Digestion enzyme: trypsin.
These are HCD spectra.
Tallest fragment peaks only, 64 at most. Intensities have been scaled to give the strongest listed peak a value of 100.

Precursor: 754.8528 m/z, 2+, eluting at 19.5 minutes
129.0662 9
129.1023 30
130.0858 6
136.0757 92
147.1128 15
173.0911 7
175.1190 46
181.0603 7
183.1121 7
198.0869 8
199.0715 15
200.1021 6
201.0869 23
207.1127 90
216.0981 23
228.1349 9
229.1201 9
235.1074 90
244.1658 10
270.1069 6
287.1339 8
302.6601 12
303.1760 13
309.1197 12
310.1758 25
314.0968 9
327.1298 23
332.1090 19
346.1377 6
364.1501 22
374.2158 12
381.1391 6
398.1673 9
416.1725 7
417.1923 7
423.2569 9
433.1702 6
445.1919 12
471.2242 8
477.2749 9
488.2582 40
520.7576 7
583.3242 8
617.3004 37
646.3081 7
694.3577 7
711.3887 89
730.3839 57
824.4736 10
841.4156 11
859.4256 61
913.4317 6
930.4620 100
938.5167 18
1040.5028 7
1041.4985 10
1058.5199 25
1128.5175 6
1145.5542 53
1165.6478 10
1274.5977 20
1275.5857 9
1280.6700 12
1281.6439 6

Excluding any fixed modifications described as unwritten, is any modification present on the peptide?
No modification to report.

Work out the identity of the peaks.
mz,ion
175.12,y1
303.18,y2
374.22,y3
488.26,y4
617.30,y5
730.38,y6
859.43,y7
930.46,y8
1058.52,y9
1145.55,y10
1274.60,y11
235.11,b2
364.15,b3
841.42,y7-H2O
913.43,y8-NH3
1040.50,y9-H2O
1041.50,y9-NH3
520.76,y9-H2O++
1128.52,y10-NH3
346.14,b3-H2O
433.17,b4-H2O
207.11,a2
173.09,int(AE-CO)
198.09,int(SQ-H2O)
200.10,int(QA)
201.09,int(AE)
216.10,int(SQ)
287.13,int(SQA)
136.08,imm(Y)

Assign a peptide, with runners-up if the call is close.
YAESQAELENAQR
Conf.: secure, 99%
Lower-ranked matches: none found

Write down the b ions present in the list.
b2 and b3.

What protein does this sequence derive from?
Myosin heavy chain (EmuJ_000920900, A0A068YE18), residues 1445 to 1457.

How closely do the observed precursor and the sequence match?
The calculated value is m/z 754.8524, and the resulting error is +0.5 ppm.